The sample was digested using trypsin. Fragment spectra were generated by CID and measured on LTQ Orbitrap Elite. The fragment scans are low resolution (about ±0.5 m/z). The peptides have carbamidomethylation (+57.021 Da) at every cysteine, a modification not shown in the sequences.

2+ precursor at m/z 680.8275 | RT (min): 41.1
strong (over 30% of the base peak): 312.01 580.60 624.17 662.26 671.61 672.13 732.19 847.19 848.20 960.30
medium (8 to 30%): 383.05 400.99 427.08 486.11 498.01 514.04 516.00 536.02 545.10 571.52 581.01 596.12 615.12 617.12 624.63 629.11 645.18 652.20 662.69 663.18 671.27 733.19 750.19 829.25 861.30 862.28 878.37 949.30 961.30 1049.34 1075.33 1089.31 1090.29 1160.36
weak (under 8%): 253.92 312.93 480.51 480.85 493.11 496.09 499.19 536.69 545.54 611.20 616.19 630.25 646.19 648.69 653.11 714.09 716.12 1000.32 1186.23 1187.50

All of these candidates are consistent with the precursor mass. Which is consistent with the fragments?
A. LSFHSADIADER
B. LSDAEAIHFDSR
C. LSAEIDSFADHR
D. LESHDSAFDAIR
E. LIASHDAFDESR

C, which is LSAEIDSFADHR.

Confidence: 0.99
Peak labels: y2 at 312.01; y3 at 427.08; y4 at 498.01; y5 at 645.18; y6 at 732.19; y7 at 847.19; y8 at 960.30; y8²⁺ at 480.85; y9 at 1089.31; y9²⁺ at 545.10; y10 at 1160.36; y10²⁺ at 580.60; y11²⁺ at 624.17; b4 at 400.99; b5 at 514.04; b6 at 629.11; b7 at 716.12; b10 at 1049.34; y6-H2O at 714.09; y7-H2O at 829.25; b3-H2O at 253.92; b4-H2O at 383.05; b5-H2O at 496.09; b6-H2O at 611.20; a5 at 486.11; prec-H2O²⁺ at 671.61; y4+i at 499.19; b6+i at 630.25; y5+i at 646.19; y6+i at 733.19; y7+i at 848.20; y8+i at 961.30